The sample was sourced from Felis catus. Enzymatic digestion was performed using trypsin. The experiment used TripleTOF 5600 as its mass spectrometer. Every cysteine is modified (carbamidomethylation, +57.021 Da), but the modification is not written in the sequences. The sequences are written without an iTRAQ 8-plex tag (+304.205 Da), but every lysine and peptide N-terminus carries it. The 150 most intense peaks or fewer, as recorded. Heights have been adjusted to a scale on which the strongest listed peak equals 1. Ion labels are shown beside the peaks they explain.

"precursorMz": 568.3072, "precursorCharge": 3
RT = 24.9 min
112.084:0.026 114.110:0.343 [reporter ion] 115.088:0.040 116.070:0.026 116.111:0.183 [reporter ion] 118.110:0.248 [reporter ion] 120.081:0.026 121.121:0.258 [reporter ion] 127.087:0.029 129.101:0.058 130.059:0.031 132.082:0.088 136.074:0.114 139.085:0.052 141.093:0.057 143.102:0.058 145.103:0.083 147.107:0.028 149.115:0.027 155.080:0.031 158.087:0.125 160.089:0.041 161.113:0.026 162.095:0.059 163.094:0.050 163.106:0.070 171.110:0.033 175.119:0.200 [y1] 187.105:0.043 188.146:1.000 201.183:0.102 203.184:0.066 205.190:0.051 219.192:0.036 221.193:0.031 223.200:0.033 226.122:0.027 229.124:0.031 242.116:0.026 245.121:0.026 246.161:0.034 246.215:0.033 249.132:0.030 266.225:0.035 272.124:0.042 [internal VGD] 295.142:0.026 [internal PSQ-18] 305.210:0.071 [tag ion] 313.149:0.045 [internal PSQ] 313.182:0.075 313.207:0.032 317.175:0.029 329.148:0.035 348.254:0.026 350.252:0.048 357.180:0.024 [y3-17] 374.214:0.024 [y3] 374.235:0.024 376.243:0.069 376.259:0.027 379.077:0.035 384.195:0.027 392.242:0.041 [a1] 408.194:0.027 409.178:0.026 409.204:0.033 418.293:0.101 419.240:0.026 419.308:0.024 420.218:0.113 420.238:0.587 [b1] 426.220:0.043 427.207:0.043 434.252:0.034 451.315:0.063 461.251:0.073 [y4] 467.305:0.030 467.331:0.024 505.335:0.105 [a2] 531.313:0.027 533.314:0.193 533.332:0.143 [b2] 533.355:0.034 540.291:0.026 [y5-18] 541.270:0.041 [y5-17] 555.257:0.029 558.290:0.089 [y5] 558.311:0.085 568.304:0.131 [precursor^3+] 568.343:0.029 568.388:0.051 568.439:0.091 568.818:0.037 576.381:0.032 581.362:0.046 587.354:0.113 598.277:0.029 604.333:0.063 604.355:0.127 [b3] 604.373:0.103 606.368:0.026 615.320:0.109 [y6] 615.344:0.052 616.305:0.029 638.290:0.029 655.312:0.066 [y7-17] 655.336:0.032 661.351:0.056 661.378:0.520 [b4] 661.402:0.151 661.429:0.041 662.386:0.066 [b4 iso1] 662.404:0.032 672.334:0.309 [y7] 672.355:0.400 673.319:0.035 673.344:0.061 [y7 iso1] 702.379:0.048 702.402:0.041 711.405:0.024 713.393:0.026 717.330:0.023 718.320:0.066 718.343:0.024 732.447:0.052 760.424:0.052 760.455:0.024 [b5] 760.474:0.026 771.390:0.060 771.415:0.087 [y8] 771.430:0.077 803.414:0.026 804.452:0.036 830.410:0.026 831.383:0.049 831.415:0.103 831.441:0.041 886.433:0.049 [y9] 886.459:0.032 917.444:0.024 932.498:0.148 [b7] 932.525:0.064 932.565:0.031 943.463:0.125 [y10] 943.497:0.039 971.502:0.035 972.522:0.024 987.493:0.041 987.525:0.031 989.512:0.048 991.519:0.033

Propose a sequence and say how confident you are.
DLAGVGDVGGPSQAR
Confidence in the match: near certain
Other candidates: none close

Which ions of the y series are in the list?
y1, y3, y4, y5, y6, y7, y8, y9 and y10.

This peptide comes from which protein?
FACT complex subunit SSRP1 (TNKS1BP1, A0ABI7YJM3), residues 1270 to 1284.

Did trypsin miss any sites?
It has none.